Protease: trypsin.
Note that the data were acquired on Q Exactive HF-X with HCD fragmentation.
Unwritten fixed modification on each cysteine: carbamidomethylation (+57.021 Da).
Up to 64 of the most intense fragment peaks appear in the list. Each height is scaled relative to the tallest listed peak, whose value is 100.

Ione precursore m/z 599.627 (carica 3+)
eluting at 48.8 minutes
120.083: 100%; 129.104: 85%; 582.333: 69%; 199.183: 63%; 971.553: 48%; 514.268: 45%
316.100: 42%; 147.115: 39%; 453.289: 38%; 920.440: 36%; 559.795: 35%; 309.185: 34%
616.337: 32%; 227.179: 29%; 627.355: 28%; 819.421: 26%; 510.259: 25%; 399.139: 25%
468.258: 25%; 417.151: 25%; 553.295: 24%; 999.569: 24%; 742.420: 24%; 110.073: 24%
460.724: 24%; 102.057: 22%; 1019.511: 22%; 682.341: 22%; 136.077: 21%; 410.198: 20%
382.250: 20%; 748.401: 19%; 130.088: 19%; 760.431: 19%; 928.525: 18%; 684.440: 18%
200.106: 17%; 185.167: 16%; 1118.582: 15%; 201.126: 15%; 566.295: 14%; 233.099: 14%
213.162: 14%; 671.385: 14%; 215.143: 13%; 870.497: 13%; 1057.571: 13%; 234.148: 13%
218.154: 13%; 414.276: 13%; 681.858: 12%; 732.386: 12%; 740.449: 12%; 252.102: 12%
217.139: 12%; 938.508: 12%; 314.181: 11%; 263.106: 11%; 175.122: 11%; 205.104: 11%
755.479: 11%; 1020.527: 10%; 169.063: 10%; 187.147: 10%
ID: EGM(ox)TMIVVTHEMGFAK - 99%
Chemical formula: C77H125N19O24S3
Intensity explained: 41%
Cleavages seen: 9 of 15
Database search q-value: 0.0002
Source protein: Amino acid ABC transporter ATP-binding protein (RAK27_02835, A0AAW9JVS6)
Location: 187-202
Neutral mass: 1795.859 Da
Labelled peaks: 120.083 F immonium; 129.104 y1-H2O; 316.100 b3-H2O; 147.115 y1; 920.440 y8; 559.795 y10 2+; 616.337 y11 2+; 510.259 y9 2+; 417.151 b4-H2O; 110.073 H immonium; 460.724 y8 2+; 102.057 a1; 1019.511 y9; 410.198 y7 2+; 130.088 y1-NH3; 1118.582 y10; 201.126 y2-NH3; 218.154 y2; 681.858 y12 2+; 732.386 y13 2+; 169.063 b2-H2O